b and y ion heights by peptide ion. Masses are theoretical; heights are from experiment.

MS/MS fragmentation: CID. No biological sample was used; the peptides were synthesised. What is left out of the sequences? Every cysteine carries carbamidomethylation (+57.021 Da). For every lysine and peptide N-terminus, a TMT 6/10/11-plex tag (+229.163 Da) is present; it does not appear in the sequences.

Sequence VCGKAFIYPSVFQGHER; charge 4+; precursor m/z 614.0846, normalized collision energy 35
175.119 5 y(1)
249.625 4 y(4)++
258.461 2 y(6)+++
304.162 4 y(2)
313.654 5 y(5)++
329.239 8 b(1)
387.188 22 y(6)++
407.200 7 y(10)+++
436.722 4 y(7)++
441.220 18 y(3)
444.895 5 y(11)+++
452.278 9 b(4)++
480.238 6 y(8)++
487.797 33 b(5)++
489.269 9 b(2)
493.917 76 y(12)+++
498.242 40 y(4)
517.597 10 y(13)+++
528.765 67 y(9)++
546.291 10 b(3)
561.331 68 b(6)++
617.873 57 b(7)++
626.300 29 y(5)
636.682 8 y(14)+++
655.690 13 y(15)+++
666.838 6 y(11)++
699.404 100 b(8)++
709.033 7 y(16)+++
717.392 14 b(15)+++
740.373 5 y(12)++
747.931 6 b(9)++
760.406 33 b(16)+++
773.369 47 y(6)
775.891 8 y(13)++
791.447 35 b(10)++
840.981 78 b(11)++
872.437 10 y(7)
914.515 14 b(12)++
954.520 1 y(14)++
959.469 8 y(8)
974.586 7 b(5)
978.544 2 b(13)++
983.031 1 y(15)++
1007.055 5 b(14)++
1056.522 16 y(9)
1219.585 1 y(10)

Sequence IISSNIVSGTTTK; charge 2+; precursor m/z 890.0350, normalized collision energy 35
343.254 42 b(1)
376.276 20 y(1)
456.338 38 b(2)
477.323 16 y(2)
543.370 19 b(3)
575.337 1 y(9)++
578.371 20 y(3)
630.402 11 b(4)
662.370 2 y(11)++
679.419 13 y(4)
718.912 6 y(12)++
736.440 38 y(5)
744.445 27 b(5)
823.472 100 y(6)
857.529 40 b(6)
922.541 63 y(7)
956.598 22 b(7)
1035.625 67 y(8)
1043.630 8 b(8)
1100.651 3 b(9)
1149.668 10 y(9)
1201.699 5 b(10)
1236.700 15 y(10)
1302.747 4 b(11)
1323.732 19 y(11)
1403.794 6 b(12)
1436.816 26 y(12)

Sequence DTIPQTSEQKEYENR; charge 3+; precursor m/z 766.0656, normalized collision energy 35
289.162 21 y(2)
345.197 33 b(1)
418.204 7 y(3)
446.245 20 b(2)
534.288 3 y(6)++
559.329 60 b(3)
581.268 22 y(4)
598.317 27 y(7)++
662.838 7 y(8)++
706.354 11 y(9)++
710.310 6 y(5)
784.440 11 b(5)
793.943 10 b(10)++
820.908 2 y(11)++
858.464 27 b(11)++
869.434 100 y(12)++
885.488 5 b(6)
925.976 18 y(13)++
939.996 15 b(12)++
972.520 6 b(7)
976.500 64 y(14)++
1004.517 33 b(13)++
1061.539 47 b(14)++
1067.568 3 y(6)
1101.562 13 b(8)
1195.627 2 y(7)
1229.621 4 b(9)
1512.749 2 y(10)
1737.860 3 y(12)
1850.945 1 y(13)

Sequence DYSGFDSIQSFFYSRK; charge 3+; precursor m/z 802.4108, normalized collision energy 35
345.197 11 b(1)
376.276 19 y(1)
391.740 1 y(4)++
465.274 2 y(5)++
508.260 6 b(2)
532.377 2 y(2)
538.808 3 y(6)++
582.324 6 y(7)++
595.292 5 b(3)
619.409 5 y(3)
646.353 8 y(8)++
652.314 12 b(4)
702.896 8 y(9)++
746.411 100 y(10)++
782.472 14 y(4)
877.459 5 y(12)++
905.970 13 y(13)++
914.409 40 b(6)
929.541 10 y(5)
949.486 15 y(14)++
1001.441 16 b(7)
1015.478 12 b(15)++
1031.018 35 y(15)++
1076.609 4 y(6)
1114.525 10 b(8)
1163.641 8 y(7)
1242.584 3 b(9)
1291.700 5 y(8)
1329.616 1 b(10)
1476.684 2 b(11)
1491.816 2 y(10)

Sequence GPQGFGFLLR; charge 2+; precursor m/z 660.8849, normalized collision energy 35
287.192 24 b(1)
288.203 7 y(2)
376.726 1 y(6)++
384.244 8 b(2)
401.287 7 y(3)
512.303 21 b(3)
517.793 7 y(9)++
548.355 4 y(4)
569.324 21 b(4)
605.377 15 y(5)
716.393 24 b(5)
752.445 9 y(6)
773.414 55 b(6)
809.467 31 y(7)
920.483 80 b(7)
937.525 6 y(8)
1033.567 73 b(8)
1034.578 100 y(9)
1146.651 55 b(9)

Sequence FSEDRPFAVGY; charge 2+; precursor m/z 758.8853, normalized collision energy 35
239.103 2 y(2)
338.171 1 y(3)
377.239 13 b(1)
432.724 7 b(5)++
464.271 12 b(2)
481.251 1 b(6)++
554.785 9 b(7)++
590.303 34 b(8)++
593.313 36 b(3)
639.838 47 b(9)++
653.329 12 y(6)
668.348 47 b(10)++
708.340 100 b(4)
809.430 100 y(7)
864.441 19 b(5)
924.457 48 y(8)
1053.500 7 y(9)
1108.562 2 b(7)
1140.532 35 y(10)
1179.600 7 b(8)
1278.668 3 b(9)
1335.689 1 b(10)

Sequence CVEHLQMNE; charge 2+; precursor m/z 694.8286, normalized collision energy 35
262.103 3 y(2)
378.189 12 b(4)++
390.201 2 b(1)
393.144 7 y(3)
434.731 12 b(5)++
489.269 5 b(2)
498.760 100 b(6)++
521.202 8 y(4)
564.281 51 b(7)++
618.312 14 b(3)
621.302 46 b(8)++
634.286 6 y(5)
755.371 27 b(4)
771.345 7 y(6)
868.455 41 b(5)
900.388 1 y(7)
996.513 21 b(6)
1127.554 4 b(7)

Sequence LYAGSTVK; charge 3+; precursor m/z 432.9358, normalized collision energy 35
288.700 6 y(3)++
332.216 5 y(4)++
343.254 4 b(1)
360.726 2 y(5)++
376.276 100 y(1)
396.245 14 y(6)++
475.344 43 y(2)
506.318 19 b(2)
576.392 23 y(3)
577.355 13 b(3)
634.376 9 b(4)
663.424 4 y(4)
720.445 2 y(5)
721.408 4 b(5)

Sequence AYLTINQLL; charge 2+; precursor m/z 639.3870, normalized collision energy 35
245.186 22 y(2)
487.287 56 y(4)
577.355 44 b(3)
600.372 11 y(5)
678.402 22 b(4)
701.419 22 y(6)
791.486 100 b(5)
905.529 22 b(6)
1033.588 78 b(7)

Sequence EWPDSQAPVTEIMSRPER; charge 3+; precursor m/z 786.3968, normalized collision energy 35
359.213 19 b(1)
401.214 12 y(3)
444.740 12 y(7)++
545.292 31 b(2)
557.315 2 y(4)
559.785 4 y(9)++
609.319 2 y(10)++
644.347 2 y(5)
657.845 23 y(11)++
693.364 21 y(12)++
757.372 69 b(4)
775.388 4 y(6)
800.909 100 y(14)++
844.404 6 b(5)
858.423 8 y(15)++
888.472 4 y(7)
906.949 44 y(16)++
972.462 12 b(6)
978.988 12 b(15)++
999.989 40 y(17)++
1017.515 2 y(8)
1043.500 25 b(7)
1092.036 31 b(17)++
1118.562 2 y(9)
1140.552 2 b(8)
1239.621 2 b(9)
1314.683 2 y(11)
1469.711 2 b(11)